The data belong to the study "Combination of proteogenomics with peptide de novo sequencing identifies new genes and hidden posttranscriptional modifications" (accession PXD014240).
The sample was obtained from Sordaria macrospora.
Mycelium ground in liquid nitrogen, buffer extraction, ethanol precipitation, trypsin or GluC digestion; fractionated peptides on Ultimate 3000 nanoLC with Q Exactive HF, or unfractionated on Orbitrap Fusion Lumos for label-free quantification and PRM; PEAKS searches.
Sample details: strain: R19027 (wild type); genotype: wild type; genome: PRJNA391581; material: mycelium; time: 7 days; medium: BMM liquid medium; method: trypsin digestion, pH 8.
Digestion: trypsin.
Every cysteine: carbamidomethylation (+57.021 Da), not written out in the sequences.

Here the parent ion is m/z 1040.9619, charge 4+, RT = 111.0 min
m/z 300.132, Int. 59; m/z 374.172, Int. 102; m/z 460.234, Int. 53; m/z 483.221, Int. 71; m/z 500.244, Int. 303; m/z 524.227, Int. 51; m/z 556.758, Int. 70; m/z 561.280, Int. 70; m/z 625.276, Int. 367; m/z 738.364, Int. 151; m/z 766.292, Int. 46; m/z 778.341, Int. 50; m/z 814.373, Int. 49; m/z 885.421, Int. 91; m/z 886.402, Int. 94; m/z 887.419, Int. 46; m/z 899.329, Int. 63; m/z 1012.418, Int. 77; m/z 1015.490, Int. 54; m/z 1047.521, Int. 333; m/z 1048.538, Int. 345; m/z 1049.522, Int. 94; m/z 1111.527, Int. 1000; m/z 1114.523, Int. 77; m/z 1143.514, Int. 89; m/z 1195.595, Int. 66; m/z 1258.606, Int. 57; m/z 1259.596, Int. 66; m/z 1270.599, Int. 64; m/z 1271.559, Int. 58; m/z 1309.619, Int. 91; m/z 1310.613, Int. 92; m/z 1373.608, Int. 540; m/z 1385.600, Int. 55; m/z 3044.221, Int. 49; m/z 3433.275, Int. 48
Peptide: SLGQNPSESELQDM(ox)INEVDADNNGTIDFPEFLTMM(ox)AR
Match confidence: tentative
Alternatives: SLGQNPSESELQDM(ox)INEVDADNNGTIDFPEFLTM(ox)MAR [tentative]
The fragments leave the site open.
From protein: Calmodulin (SMACR_04466, A0A8S8ZUQ1)
Protein positions: 39-75
Measured neutral mass: 4159.818 Da
Matched peaks (best match): {"y4": 524.227, "y5": 625.276, "y6": 738.364, "y7": 885.421, "y9": 1111.527, "y10": 1258.606, "y11": 1373.608, "b5": 500.244, "b12": 1270.599, "b13": 1385.600, "y4-CH4SO": 460.234, "y5-CH4SO": 561.280, "y9-CH4SO": 1047.521, "y11-CH4SO": 1309.619, "y14-NH3^2": 814.373, "b5-NH3": 483.221, "b10-NH3": 1012.418, "internal FPE": 374.172, "y11-CH4SO iso1": 1310.613}